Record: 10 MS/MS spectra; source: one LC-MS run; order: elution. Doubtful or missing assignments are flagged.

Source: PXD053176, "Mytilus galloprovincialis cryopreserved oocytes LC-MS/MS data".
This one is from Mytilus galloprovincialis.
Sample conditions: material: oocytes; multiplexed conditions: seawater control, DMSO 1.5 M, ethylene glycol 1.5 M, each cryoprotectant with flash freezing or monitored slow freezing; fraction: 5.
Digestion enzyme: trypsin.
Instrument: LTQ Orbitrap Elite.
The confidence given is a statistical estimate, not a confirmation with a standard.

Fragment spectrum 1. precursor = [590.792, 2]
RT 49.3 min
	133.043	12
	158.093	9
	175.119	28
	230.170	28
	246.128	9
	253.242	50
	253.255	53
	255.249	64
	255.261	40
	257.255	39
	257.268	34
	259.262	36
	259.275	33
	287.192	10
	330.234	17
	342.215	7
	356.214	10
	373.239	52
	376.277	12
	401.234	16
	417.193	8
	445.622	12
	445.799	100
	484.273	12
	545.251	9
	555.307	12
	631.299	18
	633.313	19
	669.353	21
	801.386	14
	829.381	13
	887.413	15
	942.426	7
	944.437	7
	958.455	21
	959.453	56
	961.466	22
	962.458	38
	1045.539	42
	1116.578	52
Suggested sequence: (tmt)-GNM(ox)ANC(cam)IR, probability 90%
Cleavages seen: 4 of 7; Precursor neutral mass: 1179.569 Da
Peak identities: {"C(cam) immonium": 133.043, "y1-NH3": 158.093, "y1": 175.119, "tag ion": 230.170, "b1": 287.192, "a2": 373.239, "b2": 401.234, "b3-CH4SO": 484.273, "y4-NH3": 545.251, "b4-CH4SO": 555.307, "y5": 633.313, "b5-CH4SO": 669.353, "b6-CH4SO": 829.381}

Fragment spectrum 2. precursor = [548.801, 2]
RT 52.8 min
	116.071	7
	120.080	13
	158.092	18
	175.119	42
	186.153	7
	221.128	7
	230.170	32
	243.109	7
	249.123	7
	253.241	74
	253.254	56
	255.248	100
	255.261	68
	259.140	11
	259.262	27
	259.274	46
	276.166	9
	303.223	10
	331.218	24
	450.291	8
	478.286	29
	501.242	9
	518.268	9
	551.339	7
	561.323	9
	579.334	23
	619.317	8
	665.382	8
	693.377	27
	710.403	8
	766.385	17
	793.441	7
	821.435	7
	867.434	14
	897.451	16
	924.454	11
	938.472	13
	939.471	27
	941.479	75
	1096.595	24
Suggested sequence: (tmt)-TFTNQTR, probability 99%
Cleavages seen: 6 of 6; Precursor neutral mass: 1095.587 Da
Peak identities: {"F immonium": 120.080, "y1-NH3": 158.092, "y1": 175.119, "tag ion": 230.170, "y2-NH3": 259.140, "y2": 276.166, "a1": 303.223, "b1": 331.218, "a2": 450.291, "b2": 478.286, "y4-NH3": 501.242, "y4": 518.268, "a3": 551.339, "b3-H2O": 561.323, "b3": 579.334, "y5": 619.317, "a4": 665.382, "b4": 693.377, "y6": 766.385, "a5": 793.441, "b5": 821.435, "precursor": 1096.595}

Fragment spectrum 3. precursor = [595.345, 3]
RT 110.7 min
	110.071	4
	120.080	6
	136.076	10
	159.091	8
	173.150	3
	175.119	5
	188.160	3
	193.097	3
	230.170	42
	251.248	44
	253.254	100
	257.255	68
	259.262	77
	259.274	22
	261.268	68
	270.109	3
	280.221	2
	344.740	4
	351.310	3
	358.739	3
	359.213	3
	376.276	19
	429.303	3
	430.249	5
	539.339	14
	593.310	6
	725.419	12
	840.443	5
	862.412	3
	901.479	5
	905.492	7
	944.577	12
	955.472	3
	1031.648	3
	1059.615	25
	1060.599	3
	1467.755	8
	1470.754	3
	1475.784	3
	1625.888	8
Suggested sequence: (tmt)-K(tmt)ELDDWYK(tmt), probability 98%
Cleavages seen: 6 of 7; Precursor neutral mass: 1783.013 Da
Peak identities: {"Y immonium": 136.076, "W immonium": 159.091, "tag ion": 230.170, "b2^2": 358.739, "y1": 376.276, "y2": 539.339, "y3": 725.419, "y4": 840.443, "b4": 944.577, "y5": 955.472, "b5": 1059.615}

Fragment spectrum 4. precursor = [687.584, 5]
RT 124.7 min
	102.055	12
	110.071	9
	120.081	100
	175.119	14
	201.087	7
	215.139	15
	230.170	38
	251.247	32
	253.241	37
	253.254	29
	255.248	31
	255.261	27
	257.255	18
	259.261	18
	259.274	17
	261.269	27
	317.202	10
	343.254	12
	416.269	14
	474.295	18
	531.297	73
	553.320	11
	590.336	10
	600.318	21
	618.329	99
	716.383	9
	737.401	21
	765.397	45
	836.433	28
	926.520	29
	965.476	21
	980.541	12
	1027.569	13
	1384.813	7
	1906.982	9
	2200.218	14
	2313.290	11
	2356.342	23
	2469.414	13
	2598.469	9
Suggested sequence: (tmt)-SVDSFAEIEEQEK(tmt)VK(tmt)TPLYHIQR, probability 99%
Cleavages seen: 14 of 22; Precursor neutral mass: 3432.884 Da
Peak identities: {"E immonium": 102.055, "H immonium": 110.071, "F immonium": 120.081, "y1": 175.119, "internal-AE": 201.087, "tag ion": 230.170, "b1": 317.202, "b2": 416.269, "b3": 531.297, "y4": 553.320, "a4": 590.336, "b4-H2O": 600.318, "b4": 618.329, "y5": 716.383, "a5": 737.401, "b5": 765.397, "b6": 836.433, "y7": 926.520, "b7": 965.476, "y8": 1027.569, "y9": 1384.813, "y15": 2356.342, "y16": 2469.414, "y17": 2598.469}

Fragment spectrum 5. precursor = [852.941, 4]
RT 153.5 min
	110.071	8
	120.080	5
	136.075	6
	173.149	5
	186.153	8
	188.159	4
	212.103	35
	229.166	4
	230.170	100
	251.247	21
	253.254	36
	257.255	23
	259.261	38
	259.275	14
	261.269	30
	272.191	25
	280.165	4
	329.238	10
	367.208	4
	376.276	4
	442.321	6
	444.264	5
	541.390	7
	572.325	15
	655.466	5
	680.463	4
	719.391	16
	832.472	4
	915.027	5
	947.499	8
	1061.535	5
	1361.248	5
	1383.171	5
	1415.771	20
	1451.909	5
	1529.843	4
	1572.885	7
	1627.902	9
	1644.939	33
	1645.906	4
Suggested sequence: (tmt)-VDQFLDNLVNYDK(tmt)DNIHENC(cam)QK(tmt), probability 90%
Cleavages seen: 8 of 21; Precursor neutral mass: 3407.735 Da
Peak identities: {"H immonium": 110.071, "F immonium": 120.080, "Y immonium": 136.075, "tag ion": 230.170, "b1": 329.238, "y1": 376.276, "b2": 444.264, "b3": 572.325, "b4": 719.391, "b5": 832.472, "b6": 947.499, "b7": 1061.535}

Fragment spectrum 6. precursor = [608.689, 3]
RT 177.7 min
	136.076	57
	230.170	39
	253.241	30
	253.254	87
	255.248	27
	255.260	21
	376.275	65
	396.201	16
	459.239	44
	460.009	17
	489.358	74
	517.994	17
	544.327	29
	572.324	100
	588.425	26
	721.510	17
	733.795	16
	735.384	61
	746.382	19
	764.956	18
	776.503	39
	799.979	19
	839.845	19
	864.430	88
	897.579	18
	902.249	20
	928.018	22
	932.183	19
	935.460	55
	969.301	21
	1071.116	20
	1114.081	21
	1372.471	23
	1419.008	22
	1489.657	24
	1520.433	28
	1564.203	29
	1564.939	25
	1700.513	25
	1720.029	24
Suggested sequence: (tmt)-DNLYEAISTVLK(tmt), probability 99%
Cleavages seen: 9 of 11; Precursor neutral mass: 1823.045 Da
Peak identities: {"Y immonium": 136.076, "tag ion": 230.170, "y1": 376.275, "b2": 459.239, "y2": 489.358, "a3": 544.327, "b3": 572.324, "y3": 588.425, "b4": 735.384, "y5": 776.503, "b5": 864.430, "b6": 935.460}

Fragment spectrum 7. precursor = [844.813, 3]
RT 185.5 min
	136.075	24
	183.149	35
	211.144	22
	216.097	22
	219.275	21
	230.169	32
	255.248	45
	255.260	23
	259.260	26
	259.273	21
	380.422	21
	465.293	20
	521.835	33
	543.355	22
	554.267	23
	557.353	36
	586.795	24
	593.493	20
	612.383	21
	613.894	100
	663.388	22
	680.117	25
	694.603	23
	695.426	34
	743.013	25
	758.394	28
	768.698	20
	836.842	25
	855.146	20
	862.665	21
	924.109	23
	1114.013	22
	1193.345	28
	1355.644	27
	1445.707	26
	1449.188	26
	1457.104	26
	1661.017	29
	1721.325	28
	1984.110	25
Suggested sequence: (tmt)-AK(tmt)AEALALYLEEPLSQVAAS, probability 90%
Cleavages seen: 5 of 19; Precursor neutral mass: 2531.417 Da
Peak identities: {"Y immonium": 136.075, "tag ion": 230.169, "b5^2": 465.293, "b6^2": 521.835, "b7^2": 557.353, "b8^2": 613.894, "b9^2": 695.426}

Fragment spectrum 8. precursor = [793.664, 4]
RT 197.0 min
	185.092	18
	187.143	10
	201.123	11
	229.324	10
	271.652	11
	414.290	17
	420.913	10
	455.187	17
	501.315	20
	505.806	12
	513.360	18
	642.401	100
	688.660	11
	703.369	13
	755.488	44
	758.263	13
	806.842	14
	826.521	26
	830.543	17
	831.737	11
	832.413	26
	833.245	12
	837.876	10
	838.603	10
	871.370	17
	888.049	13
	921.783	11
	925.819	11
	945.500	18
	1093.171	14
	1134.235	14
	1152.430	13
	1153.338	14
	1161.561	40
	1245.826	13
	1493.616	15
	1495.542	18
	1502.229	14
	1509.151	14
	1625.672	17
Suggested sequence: (tmt)-ALVELATTLGQMPDQNVTDIESDNVLR, probability 90%
Cleavages seen: 10 of 26; Precursor neutral mass: 3170.627 Da
Peak identities: {"internal-VT": 201.123, "b2": 414.290, "internal-PDQN": 455.187, "y4": 501.315, "b3": 513.360, "b4": 642.401, "y6": 703.369, "b5": 755.488, "b6": 826.521, "y7": 832.413, "y8": 945.500, "y10": 1161.561}

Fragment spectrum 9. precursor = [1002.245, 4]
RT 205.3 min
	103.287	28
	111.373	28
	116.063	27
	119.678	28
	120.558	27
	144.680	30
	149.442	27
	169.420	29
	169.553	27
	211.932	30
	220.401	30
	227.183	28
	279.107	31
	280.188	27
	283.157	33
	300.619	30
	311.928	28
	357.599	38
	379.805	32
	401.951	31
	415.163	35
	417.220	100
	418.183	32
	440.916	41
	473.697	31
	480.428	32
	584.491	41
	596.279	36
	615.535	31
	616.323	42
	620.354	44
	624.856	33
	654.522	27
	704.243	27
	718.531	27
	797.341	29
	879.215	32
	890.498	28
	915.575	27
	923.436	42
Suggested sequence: (tmt)-ASNNYGSMEATTIVDVQYAPVVVISQTTSAFDGQGR, probability 60%
Precursor neutral mass: 4004.951 Da
Peak identities: {"y4": 417.220, "b4": 616.323, "b7": 923.436}

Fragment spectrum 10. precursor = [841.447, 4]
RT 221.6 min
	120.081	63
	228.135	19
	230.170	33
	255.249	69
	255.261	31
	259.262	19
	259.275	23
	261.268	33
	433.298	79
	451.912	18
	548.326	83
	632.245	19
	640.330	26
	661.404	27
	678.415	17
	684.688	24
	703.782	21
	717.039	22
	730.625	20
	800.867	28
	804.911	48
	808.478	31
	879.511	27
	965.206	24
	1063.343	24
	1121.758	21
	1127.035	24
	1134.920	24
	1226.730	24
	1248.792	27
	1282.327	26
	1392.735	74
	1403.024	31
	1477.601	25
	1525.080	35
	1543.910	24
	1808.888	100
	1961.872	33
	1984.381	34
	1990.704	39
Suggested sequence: (tmt)-YK(tmt)PDSDDLSEEAVTTFVQAFLDGK(tmt), probability 90%
Cleavages seen: 9 of 23; Precursor neutral mass: 3361.759 Da
Peak identities: {"F immonium": 120.081, "internal-VQ": 228.135, "tag ion": 230.170, "y2": 433.298, "y3": 548.326, "b7^2": 640.330, "y4": 661.404, "b10^2": 804.911, "y5": 808.478, "y6": 879.511, "b8": 1392.735, "b12": 1808.888}